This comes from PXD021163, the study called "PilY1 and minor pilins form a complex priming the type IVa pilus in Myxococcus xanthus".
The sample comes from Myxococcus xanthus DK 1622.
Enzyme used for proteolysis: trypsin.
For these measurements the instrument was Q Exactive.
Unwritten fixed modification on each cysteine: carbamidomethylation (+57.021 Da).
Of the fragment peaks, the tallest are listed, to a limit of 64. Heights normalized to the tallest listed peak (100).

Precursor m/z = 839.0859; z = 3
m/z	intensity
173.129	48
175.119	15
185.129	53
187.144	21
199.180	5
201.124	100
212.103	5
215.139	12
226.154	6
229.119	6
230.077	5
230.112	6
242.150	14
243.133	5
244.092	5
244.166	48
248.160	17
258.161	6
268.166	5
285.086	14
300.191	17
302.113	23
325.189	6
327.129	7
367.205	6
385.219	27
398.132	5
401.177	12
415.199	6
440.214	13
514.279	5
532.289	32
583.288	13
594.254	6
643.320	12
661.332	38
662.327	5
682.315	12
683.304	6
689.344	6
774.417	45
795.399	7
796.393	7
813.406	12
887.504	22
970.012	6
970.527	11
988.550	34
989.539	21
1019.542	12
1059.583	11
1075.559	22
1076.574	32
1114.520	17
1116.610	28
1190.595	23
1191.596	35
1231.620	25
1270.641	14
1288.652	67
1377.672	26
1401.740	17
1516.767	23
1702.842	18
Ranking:
  IAGNDGATLWDLGDGATLLEFHTK	0.99
Theoretical neutral mass: 2514.2391 Da
Mass error: -1.3 ppm
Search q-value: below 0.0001
From protein: 3-hydroxyacyl-CoA dehydrogenase (MXAN_5136, Q1D233)
Matched peaks: y2 +TK at 248.160; y3 +H at 385.219; y4 +F at 532.289; y5 +E at 661.332; y6 +L at 774.417; y7 +L at 887.504; y8 +T at 988.550; y9 +A at 1059.583; y10 +G at 1116.610; y11 +D at 1231.620; y12 +G at 1288.652; y13 +L at 1401.740; y14 +D at 1516.767; y15 +W at 1702.842; b2 +IA at 185.129; b3 +G at 242.150; b9 at 813.406; b11 +WD at 1114.520; y3-H2O at 367.205; y4-H2O at 514.279; y5-H2O at 643.320; y8-H2O at 970.527; y12-H2O at 1270.641; b8-H2O at 682.315; b8-NH3 at 683.304; b9-H2O at 795.399; b9-NH3 at 796.393; internal TL-CO at 187.144; internal DL-CO at 201.124; internal GAT-H2O at 212.103; internal TL at 215.139; internal DL at 229.119; internal ND at 230.077; internal GAT at 230.112; internal LE at 243.133; internal DGA at 244.092; internal WD at 302.113; internal LWD at 415.199